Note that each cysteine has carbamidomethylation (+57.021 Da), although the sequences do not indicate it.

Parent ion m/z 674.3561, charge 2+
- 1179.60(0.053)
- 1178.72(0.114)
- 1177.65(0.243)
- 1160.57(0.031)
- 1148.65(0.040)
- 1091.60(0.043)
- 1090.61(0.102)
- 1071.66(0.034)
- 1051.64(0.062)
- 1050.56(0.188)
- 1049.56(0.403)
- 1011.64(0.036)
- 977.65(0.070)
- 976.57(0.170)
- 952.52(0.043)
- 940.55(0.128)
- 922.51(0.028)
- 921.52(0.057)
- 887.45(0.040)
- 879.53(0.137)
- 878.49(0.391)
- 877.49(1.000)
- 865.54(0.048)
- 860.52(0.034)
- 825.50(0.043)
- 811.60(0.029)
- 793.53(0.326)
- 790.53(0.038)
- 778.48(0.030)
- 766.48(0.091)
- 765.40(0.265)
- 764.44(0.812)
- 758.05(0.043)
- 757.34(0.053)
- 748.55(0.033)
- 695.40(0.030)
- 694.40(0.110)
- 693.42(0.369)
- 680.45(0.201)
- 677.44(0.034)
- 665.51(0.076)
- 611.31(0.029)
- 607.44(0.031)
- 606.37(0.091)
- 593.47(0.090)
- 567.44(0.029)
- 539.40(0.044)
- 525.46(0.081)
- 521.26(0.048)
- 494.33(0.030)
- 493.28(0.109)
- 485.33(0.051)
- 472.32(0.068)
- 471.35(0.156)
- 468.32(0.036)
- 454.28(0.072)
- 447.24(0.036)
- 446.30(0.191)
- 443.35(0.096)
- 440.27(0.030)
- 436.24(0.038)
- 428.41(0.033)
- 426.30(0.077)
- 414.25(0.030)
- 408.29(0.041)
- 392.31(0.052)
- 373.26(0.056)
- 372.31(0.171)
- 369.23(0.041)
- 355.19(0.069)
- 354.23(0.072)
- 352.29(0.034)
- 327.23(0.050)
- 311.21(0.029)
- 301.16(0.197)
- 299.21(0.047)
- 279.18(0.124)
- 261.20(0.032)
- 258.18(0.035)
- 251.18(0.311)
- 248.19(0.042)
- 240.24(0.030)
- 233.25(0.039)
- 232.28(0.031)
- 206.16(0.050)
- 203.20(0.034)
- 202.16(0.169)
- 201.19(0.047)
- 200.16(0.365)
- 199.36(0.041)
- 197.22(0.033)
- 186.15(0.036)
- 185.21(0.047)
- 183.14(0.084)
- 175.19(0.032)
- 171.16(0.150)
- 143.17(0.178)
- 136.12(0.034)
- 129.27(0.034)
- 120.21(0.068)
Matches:
#1 AVSNVIASLTCGR, 99%
Calculated monoisotopic mass: 1346.6976 Da
Error: +0.0 ppm
Cleavages seen: 11 of 12
Measured neutral mass: 1346.698 Da
Residues whose order the peaks leave open: A1-V2
Annotation:
m/z 143.17: a(2)
m/z 171.16: b(2)
m/z 175.19: y(1)
m/z 232.28: y(2)
m/z 240.24: b(3)-H2O
m/z 258.18: b(3)
m/z 354.23: b(4)-H2O
m/z 372.31: b(4)
m/z 373.26: b(4) isotope
m/z 392.31: y(3)
m/z 443.35: a(5)
m/z 454.28: b(5)-NH3
m/z 471.35: b(5)
m/z 472.32: b(5) isotope
m/z 493.28: y(4)
m/z 494.33: y(4) isotope
m/z 567.44: b(6)-NH3
m/z 606.37: y(5)
m/z 607.44: y(5) isotope
m/z 693.42: y(6)
m/z 694.40: y(6) isotope
m/z 764.44: y(7)
m/z 765.40: y(7) isotope
m/z 860.52: y(8)-NH3
m/z 877.49: y(8)
m/z 878.49: y(8) isotope
m/z 976.57: y(9)
m/z 977.65: y(9) isotope
m/z 1090.61: y(10)
m/z 1091.60: y(10) isotope
m/z 1177.65: y(11)
m/z 1178.72: y(11) isotope

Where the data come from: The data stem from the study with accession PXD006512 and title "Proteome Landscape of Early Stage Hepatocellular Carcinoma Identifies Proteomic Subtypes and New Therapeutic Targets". The sample was prepared from Homo sapiens. Protease used: trypsin. Measured on Orbitrap Fusion (HCD). Fragment tolerance: 0.5 m/z.